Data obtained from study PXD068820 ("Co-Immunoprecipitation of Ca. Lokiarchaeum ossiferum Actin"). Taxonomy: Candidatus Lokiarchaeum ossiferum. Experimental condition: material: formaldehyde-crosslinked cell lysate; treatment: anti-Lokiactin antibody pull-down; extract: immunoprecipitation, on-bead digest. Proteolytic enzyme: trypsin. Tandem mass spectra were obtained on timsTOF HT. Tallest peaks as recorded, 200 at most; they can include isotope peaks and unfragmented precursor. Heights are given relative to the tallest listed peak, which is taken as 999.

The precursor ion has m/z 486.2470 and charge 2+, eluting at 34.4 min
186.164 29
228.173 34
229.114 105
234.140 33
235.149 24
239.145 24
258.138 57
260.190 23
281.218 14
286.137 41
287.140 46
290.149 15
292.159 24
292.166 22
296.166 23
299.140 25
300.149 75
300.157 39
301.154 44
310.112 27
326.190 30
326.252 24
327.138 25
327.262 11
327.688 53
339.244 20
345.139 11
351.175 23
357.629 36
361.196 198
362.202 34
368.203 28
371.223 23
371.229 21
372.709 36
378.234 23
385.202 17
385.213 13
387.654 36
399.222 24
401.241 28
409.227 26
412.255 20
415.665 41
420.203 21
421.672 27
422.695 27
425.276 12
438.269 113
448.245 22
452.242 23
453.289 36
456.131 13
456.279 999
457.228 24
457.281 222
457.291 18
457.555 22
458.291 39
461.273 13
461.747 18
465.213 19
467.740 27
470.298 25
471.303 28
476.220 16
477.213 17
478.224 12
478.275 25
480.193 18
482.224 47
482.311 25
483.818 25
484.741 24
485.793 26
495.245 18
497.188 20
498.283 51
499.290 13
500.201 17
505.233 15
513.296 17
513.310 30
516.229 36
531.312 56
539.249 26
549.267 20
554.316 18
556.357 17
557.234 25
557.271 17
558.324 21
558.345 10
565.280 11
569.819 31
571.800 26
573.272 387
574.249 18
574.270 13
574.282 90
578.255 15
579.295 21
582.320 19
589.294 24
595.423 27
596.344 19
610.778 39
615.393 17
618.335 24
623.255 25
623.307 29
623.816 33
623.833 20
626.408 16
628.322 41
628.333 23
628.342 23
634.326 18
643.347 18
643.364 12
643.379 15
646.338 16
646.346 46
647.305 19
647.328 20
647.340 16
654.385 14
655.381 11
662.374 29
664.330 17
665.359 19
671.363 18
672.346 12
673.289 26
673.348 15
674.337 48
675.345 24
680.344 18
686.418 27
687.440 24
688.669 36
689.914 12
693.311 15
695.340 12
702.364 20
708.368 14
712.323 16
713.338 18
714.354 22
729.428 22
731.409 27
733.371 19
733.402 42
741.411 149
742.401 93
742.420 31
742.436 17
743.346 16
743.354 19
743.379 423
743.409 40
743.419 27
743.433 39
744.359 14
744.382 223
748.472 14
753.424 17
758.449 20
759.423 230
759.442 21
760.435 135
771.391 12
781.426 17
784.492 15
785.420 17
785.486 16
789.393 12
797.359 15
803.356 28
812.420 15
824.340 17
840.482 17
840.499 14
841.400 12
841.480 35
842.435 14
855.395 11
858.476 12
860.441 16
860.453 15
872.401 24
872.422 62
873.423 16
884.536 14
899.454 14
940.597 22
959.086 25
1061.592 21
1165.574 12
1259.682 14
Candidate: VEAVPDWR - 95%
Chemical formula: C44H66N12O13; Calculated monoisotopic mass: 970.4872 Da; Share of listed intensity explained: 18%; Cleavages seen: 6 of 7; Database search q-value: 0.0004; Neutral mass: 970.479 Da
Matched peaks: 743.379 y6, 573.272 y4, 361.196 y2, 229.114 b2, 872.422 y7, 287.140 y4++, 300.157 b3, 362.202 y2 isotope, 399.222 b4, 371.229 a4, 476.220 y3, 873.423 y7 isotope, 574.270 y4 isotope, 672.346 y5, 855.395 y7-NH3